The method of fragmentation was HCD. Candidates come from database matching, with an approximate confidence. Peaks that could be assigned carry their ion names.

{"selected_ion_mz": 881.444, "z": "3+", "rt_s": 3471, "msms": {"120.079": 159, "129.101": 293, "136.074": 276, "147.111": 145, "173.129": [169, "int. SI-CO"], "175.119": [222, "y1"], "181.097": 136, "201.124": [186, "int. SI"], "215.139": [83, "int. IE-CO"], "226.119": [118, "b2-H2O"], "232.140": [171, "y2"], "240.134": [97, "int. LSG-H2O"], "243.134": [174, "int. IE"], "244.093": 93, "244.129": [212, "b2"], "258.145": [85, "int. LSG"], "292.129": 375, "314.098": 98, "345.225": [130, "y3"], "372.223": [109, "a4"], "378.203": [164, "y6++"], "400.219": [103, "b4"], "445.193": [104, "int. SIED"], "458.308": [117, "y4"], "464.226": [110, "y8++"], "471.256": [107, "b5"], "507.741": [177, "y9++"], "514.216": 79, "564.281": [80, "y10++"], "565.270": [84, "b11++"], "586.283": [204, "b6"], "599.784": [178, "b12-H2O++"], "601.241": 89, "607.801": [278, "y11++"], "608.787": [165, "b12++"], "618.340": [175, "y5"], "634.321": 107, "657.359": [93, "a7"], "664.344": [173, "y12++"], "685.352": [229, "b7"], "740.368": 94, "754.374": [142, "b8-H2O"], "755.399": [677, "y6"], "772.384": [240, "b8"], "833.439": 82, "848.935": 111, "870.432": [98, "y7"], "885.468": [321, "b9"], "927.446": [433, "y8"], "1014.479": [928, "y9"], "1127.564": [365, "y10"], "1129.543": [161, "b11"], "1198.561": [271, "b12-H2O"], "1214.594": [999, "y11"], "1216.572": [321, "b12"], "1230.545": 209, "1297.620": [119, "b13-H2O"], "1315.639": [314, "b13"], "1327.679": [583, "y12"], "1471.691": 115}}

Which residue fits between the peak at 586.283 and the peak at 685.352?
The spacing comes out at 99.069. That corresponds to valine (V), residue mass 99.068.

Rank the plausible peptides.
KDGVADVSIEDSVISLSGDHC(+57.02)IIGR (confidence 99%)

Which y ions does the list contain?
y1, y2, y3, y4, y5, y6, y7, y8, y9, y10, y11 and y12.

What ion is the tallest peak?
m/z 1214.594 is due to y11, that is, the last 11 residues (SLSGDHCIIGR), charge 1+.

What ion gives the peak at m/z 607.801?
Peak m/z 607.801 -> y11++: the last 11 residues (SLSGDHCIIGR), charge 2+.